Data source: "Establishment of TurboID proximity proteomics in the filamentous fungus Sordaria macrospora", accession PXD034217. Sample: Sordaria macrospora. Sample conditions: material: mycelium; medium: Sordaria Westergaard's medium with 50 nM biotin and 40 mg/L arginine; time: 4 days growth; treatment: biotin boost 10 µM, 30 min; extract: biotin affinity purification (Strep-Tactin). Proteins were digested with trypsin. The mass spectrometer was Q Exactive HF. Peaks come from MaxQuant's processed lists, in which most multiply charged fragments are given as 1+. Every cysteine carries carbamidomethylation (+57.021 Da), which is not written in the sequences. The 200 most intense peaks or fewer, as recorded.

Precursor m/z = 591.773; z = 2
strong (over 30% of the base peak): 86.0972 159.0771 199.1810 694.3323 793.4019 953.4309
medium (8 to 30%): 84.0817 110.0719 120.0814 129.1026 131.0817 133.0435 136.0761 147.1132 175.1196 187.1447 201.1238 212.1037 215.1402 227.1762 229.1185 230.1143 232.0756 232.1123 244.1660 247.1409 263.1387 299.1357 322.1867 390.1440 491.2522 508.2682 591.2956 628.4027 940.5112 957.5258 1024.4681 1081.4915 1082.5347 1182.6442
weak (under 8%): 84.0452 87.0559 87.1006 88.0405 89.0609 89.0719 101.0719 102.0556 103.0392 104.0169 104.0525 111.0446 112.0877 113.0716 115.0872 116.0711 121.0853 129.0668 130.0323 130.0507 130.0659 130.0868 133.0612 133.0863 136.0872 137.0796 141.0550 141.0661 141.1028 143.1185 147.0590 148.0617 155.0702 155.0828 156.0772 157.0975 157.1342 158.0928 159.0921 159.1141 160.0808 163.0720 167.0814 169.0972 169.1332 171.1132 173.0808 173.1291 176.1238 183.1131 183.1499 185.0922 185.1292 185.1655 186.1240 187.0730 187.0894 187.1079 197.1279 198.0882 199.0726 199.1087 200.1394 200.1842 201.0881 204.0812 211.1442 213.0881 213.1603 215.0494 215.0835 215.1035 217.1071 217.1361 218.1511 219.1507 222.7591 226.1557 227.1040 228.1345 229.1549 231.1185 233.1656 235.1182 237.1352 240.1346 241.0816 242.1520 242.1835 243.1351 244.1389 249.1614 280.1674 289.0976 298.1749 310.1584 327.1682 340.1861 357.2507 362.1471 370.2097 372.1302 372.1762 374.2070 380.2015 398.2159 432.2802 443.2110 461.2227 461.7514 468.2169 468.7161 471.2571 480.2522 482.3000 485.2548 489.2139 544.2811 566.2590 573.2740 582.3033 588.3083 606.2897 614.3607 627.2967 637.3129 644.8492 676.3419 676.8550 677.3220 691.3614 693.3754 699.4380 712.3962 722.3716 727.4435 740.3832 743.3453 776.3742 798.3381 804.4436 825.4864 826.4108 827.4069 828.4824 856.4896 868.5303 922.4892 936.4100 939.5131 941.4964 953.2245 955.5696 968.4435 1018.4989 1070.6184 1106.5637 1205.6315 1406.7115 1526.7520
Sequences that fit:
1) TGACVGEWFR 0.99
Chemical formula: C52H75N15O15S | Calculated mass: 1181.5288 Da | Share of listed intensity explained: 38% | Bond coverage: 9 of 9 | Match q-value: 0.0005 | Source protein: ATP synthase subunit alpha (SMACR_05959, A0A8S8ZW40) | Neutral mass: 1181.531 Da | Cleavage: one end was not made by the enzyme
Assignments: 84.0452 imm. E-H2O | 102.0556 imm. E | 112.0877 imm. R-NH3 | 120.0814 imm. F | 121.0853 imm. F isotope | 131.0817 a2 | 133.0435 imm. C(cam) | 141.0661 b2-H2O | 158.0928 y1-NH3 | 159.0771 b2 | 159.0921 imm. W | 160.0808 b2 isotope | 175.1196 y1 | 176.1238 y1 isotope | 212.1037 b3-H2O | 230.1143 b3 | 231.1185 b3 isotope | 289.0976 GAC internal | 322.1867 y2 | 372.1302 b4-H2O | 390.1440 b4 | 461.2227 a5 | 468.2169 y7-H2O(2+) | 489.2139 b5 | 508.2682 y3 | 637.3129 y4 | 694.3323 y5 | 776.3742 y6-NH3 | 793.4019 y6 | 936.4100 y7-NH3 | 953.4309 y7 | 1024.4681 y8 | 1081.4915 y9